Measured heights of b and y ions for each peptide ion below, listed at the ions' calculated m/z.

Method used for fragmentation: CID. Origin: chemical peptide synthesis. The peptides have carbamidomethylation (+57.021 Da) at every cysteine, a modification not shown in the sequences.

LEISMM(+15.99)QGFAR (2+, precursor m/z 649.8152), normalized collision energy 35
moz: 243.1339 I: 25 label: b2
moz: 246.1561 I: 7 label: y2
moz: 356.2180 I: 9 label: b3
moz: 393.2245 I: 8 label: y3
moz: 428.6938 I: 6 label: y7^2+
moz: 443.2500 I: 8 label: b4
moz: 450.2459 I: 16 label: y4
moz: 472.2099 I: 3 label: y8^2+
moz: 528.7519 I: 100 label: y9^2+
moz: 574.2905 I: 5 label: b5
moz: 578.3045 I: 16 label: y5
moz: 593.2732 I: 4 label: y10^2+
moz: 721.3259 I: 5 label: b6
moz: 725.3399 I: 26 label: y6
moz: 849.3845 I: 6 label: b7
moz: 856.3804 I: 17 label: y7
moz: 906.4059 I: 5 label: b8
moz: 943.4124 I: 66 label: y8
moz: 1053.4744 I: 8 label: b9
moz: 1056.4965 I: 48 label: y9
moz: 1124.5115 I: 8 label: b10

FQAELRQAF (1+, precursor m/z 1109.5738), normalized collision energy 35
moz: 347.1714 I: 6 label: b3
moz: 365.1819 I: 2 label: y3
moz: 476.2140 I: 6 label: b4
moz: 521.2831 I: 7 label: y4
moz: 589.2980 I: 5 label: b5
moz: 634.3671 I: 100 label: y5
moz: 745.3992 I: 56 label: b6
moz: 763.4097 I: 6 label: y6
moz: 834.4468 I: 9 label: y7
moz: 873.4577 I: 19 label: b7
moz: 944.4948 I: 35 label: b8
moz: 962.5054 I: 71 label: y8

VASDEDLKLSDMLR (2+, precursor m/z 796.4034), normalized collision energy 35
moz: 258.1448 I: 3 label: b3
moz: 288.2030 I: 3 label: y2
moz: 373.1718 I: 6 label: b4
moz: 419.2435 I: 54 label: y3
moz: 431.7444 I: 3 label: y7^2+
moz: 486.2558 I: 4 label: b9^2+
moz: 488.2864 I: 7 label: y8^2+
moz: 502.2144 I: 4 label: b5
moz: 534.2704 I: 13 label: y4
moz: 545.7999 I: 6 label: y9^2+
moz: 587.2853 I: 3 label: b11^2+
moz: 610.3212 I: 24 label: y10^2+
moz: 617.2413 I: 17 label: b6
moz: 621.3025 I: 66 label: y5
moz: 667.8347 I: 15 label: y11^2+
moz: 709.3476 I: 3 label: b13^2+
moz: 711.3506 I: 58 label: y12^2+
moz: 730.3254 I: 21 label: b7
moz: 734.3865 I: 100 label: y6
moz: 746.8692 I: 51 label: y13^2+
moz: 858.4203 I: 10 label: b8
moz: 862.4815 I: 62 label: y7
moz: 971.5044 I: 31 label: b9
moz: 975.5656 I: 56 label: y8
moz: 1058.5364 I: 7 label: b10
moz: 1090.5925 I: 27 label: y9
moz: 1173.5634 I: 44 label: b11
moz: 1219.6351 I: 11 label: y10
moz: 1304.6039 I: 3 label: b12
moz: 1334.6620 I: 4 label: y11
moz: 1417.6879 I: 8 label: b13
moz: 1421.6941 I: 10 label: y12

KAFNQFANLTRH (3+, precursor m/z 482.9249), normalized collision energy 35
moz: 156.0768 I: 11 label: y1
moz: 200.1394 I: 3 label: b2
moz: 207.1164 I: 2 label: y3^2+
moz: 231.1290 I: 2 label: b4^2+
moz: 263.6584 I: 4 label: y4^2+
moz: 295.1583 I: 5 label: b5^2+
moz: 312.1779 I: 10 label: y2
moz: 320.6799 I: 14 label: y5^2+
moz: 347.2078 I: 6 label: b3
moz: 356.1985 I: 9 label: y6^2+
moz: 368.6925 I: 6 label: b6^2+
moz: 404.2110 I: 7 label: b7^2+
moz: 413.2256 I: 52 label: y3
moz: 429.7327 I: 9 label: y7^2+
moz: 461.2507 I: 11 label: b4
moz: 493.7620 I: 1 label: y8^2+
moz: 517.7745 I: 7 label: b9^2+
moz: 526.3096 I: 25 label: y4
moz: 550.7834 I: 8 label: y9^2+
moz: 568.2984 I: 2 label: b10^2+
moz: 589.3093 I: 27 label: b5
moz: 624.3176 I: 21 label: y10^2+
moz: 640.3525 I: 56 label: y5
moz: 646.3489 I: 30 label: b11^2+
moz: 659.8362 I: 100 label: y11^2+
moz: 711.3896 I: 21 label: y6
moz: 736.3777 I: 15 label: b6
moz: 807.4148 I: 10 label: b7
moz: 858.4581 I: 4 label: y7
moz: 921.4577 I: 10 label: b8

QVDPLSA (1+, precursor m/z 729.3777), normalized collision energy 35
moz: 228.1343 I: 1 label: b2
moz: 343.1612 I: 13 label: b3
moz: 387.2238 I: 100 label: y4
moz: 440.2140 I: 2 label: b4
moz: 502.2508 I: 58 label: y5
moz: 553.2980 I: 64 label: b5
moz: 601.3192 I: 4 label: y6
moz: 640.3301 I: 97 label: b6

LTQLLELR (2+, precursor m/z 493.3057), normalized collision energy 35
moz: 175.1190 I: 7 label: y1
moz: 215.1390 I: 27 label: b2
moz: 265.6685 I: 2 label: y4^2+
moz: 288.2030 I: 37 label: y2
moz: 343.1976 I: 23 label: b3
moz: 386.2398 I: 76 label: y6^2+
moz: 417.2456 I: 79 label: y3
moz: 436.7636 I: 27 label: y7^2+
moz: 456.2816 I: 45 label: b4
moz: 530.3297 I: 88 label: y4
moz: 569.3657 I: 33 label: b5
moz: 643.4138 I: 75 label: y5
moz: 698.4083 I: 14 label: b6
moz: 771.4723 I: 100 label: y6
moz: 811.4924 I: 10 label: b7
moz: 872.5200 I: 8 label: y7

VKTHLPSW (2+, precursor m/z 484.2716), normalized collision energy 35
moz: 205.0972 I: 18 label: y1
moz: 228.1707 I: 8 label: b2
moz: 292.1292 I: 17 label: y2
moz: 329.2183 I: 2 label: b3
moz: 338.7107 I: 1 label: b6^2+
moz: 382.2267 I: 13 label: b7^2+
moz: 389.1819 I: 100 label: y3
moz: 434.7374 I: 17 label: y7^2+
moz: 466.2773 I: 35 label: b4
moz: 502.2660 I: 26 label: y4
moz: 579.3613 I: 81 label: b5
moz: 639.3250 I: 5 label: y5
moz: 676.4141 I: 7 label: b6
moz: 740.3726 I: 29 label: y6
moz: 763.4461 I: 17 label: b7
moz: 868.4676 I: 3 label: y7

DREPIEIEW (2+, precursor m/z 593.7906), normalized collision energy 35
moz: 205.0972 I: 25 label: y1
moz: 272.1353 I: 2 label: b2
moz: 334.1397 I: 19 label: y2
moz: 370.6823 I: 1 label: b6^2+
moz: 401.1779 I: 6 label: b3
moz: 427.2243 I: 10 label: b7^2+
moz: 447.2238 I: 11 label: y3
moz: 491.7456 I: 35 label: b8^2+
moz: 498.2307 I: 1 label: b4
moz: 576.2664 I: 12 label: y4
moz: 611.3148 I: 24 label: b5
moz: 740.3574 I: 37 label: b6
moz: 786.4033 I: 6 label: y6
moz: 853.4414 I: 90 label: b7
moz: 915.4458 I: 3 label: y7
moz: 982.4840 I: 100 label: b8

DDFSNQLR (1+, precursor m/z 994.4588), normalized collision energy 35
moz: 617.3365 I: 1 label: y5
moz: 707.2631 I: 1 label: b6
moz: 764.4050 I: 100 label: y6
moz: 879.4319 I: 41 label: y7